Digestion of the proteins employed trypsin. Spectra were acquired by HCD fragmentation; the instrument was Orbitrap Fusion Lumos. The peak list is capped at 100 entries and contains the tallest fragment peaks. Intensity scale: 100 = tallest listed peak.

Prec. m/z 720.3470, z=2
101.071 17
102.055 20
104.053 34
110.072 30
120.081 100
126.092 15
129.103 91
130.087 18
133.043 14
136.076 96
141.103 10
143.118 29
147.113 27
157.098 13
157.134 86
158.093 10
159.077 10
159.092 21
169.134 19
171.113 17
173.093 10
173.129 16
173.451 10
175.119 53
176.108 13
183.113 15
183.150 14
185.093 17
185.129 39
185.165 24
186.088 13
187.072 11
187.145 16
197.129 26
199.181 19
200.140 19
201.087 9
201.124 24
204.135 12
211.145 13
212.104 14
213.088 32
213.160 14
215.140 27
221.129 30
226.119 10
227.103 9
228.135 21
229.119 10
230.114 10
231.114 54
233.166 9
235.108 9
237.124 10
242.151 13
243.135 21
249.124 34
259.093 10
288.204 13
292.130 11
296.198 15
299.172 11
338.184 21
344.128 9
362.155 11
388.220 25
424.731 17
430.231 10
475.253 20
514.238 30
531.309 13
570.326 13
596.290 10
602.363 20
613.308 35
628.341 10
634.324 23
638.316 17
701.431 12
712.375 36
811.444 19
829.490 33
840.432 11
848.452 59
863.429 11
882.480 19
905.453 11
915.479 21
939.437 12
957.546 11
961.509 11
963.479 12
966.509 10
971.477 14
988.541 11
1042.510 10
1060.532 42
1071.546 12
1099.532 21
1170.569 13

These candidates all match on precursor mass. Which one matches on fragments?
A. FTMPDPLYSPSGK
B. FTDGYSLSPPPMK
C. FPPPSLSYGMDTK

A
Match counts for b and y ions: 11 for A, 3 for B and 1 for C.

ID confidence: 0.99
Peak identities:
y1 +K	147.11
y2 +G	204.14
y4 +PS	388.22
y5 +S	475.25
y6 +Y	638.32
y8 +PL	848.45
y8^2+	424.73
y9 +D	963.48
y10 +P	1060.53
y11^2+ +M	596.29
b2 +FT	249.12
y1-18	129.10
y1-17	130.09
b2-18	231.11
b3-18	362.16
a2	221.13
int. MPD	344.13
immonium M	104.05
immonium F	120.08
immonium Y	136.08